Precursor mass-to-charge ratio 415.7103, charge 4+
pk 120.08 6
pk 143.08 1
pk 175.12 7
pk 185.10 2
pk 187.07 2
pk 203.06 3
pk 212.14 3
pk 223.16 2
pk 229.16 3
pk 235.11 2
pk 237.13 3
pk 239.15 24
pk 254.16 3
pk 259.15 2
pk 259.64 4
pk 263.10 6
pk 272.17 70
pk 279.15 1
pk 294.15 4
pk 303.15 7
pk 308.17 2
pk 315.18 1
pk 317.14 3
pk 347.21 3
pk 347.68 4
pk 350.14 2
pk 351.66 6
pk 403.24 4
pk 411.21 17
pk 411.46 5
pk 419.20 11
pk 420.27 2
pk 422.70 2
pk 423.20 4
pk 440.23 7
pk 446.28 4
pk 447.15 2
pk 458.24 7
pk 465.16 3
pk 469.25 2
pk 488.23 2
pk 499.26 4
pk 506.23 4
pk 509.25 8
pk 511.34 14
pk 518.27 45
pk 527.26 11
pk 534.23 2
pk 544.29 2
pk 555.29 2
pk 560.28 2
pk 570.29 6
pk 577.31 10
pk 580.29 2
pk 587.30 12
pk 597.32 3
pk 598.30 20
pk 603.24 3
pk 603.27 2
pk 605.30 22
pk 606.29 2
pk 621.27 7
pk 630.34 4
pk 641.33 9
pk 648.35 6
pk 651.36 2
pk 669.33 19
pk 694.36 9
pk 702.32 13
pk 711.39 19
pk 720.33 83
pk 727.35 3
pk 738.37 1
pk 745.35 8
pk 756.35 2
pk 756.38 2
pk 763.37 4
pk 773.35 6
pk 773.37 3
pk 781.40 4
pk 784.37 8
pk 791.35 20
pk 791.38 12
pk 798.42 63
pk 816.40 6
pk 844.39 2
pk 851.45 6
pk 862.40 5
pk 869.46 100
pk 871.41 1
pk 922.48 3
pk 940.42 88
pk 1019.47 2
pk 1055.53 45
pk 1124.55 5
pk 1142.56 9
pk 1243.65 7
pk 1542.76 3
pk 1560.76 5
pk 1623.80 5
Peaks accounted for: y1 +R 175.12; y2 +P 272.17; y4 +GE 458.24; y6 +PR 711.39; y7 +S 798.42; y8 +A 869.46; y10 +DA 1055.53; y11 +S 1142.56; y14 +RFD 1560.76; b3 +VRF 403.24; b4 +D 518.27; b4^2+ 259.64; b5 +S 605.30; b5^2+ 303.15; b6 +D 720.33; b8 +AA 862.40; y2-H2O 254.16; y4-H2O 440.23; y5-NH3 597.32; y6-NH3 694.36; y6-NH3^2+ 347.68; y7-NH3 781.40; y8-H2O 851.45; y9-H2O 922.48; y11-H2O 1124.55; y14-H2O 1542.76; b2-NH3 239.15; b2-NH3^2+ 120.08; b5-H2O 587.30; b5-H2O^2+ 294.15; b6-H2O 702.32; b6-H2O^2+ 351.66; b8-H2O 844.39; b8-H2O^2+ 422.70; a5 577.31; precursor-H2O^4+ 411.21; precursor-NH3^4+ 411.46; int. AA 143.08; int. DS 203.06; int. FD-CO 235.11; int. FD 263.10; int. FDS 350.14; int. RFD 419.20; int. FDSD 465.16; int. RFDS 506.23
Matches:
- VRFDSDAASPRGEPR (prob. 99%)
PTMs: none | Chemical formula: C69H110N24O24 | Intensity explained: 66% | Backbone bonds with an ion: 11 of 14 | Source protein: HLA class I histocompatibility antigen, C alpha chain (HLA-C, P10321) | Protein positions: 58-72 | Measured neutral mass: 1658.812 Da | Stretches of unproven order: R2-F3, P10-R11, G12-E13

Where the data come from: Sample species: Homo sapiens. The sample: run type: fraction series; strain: IHW09031; material: HLA-homozygous B lymphoblastoid cells; medium: RPMI with 15% fetal bovine serum and sodium pyruvate; extract: HLA-DQ-bound peptides (SPVL3 antibody affinity eluate); fraction: RP-HPLC fraction 17. Peptides analyzed as is, no protease digest. The measurements were made on TripleTOF 5600.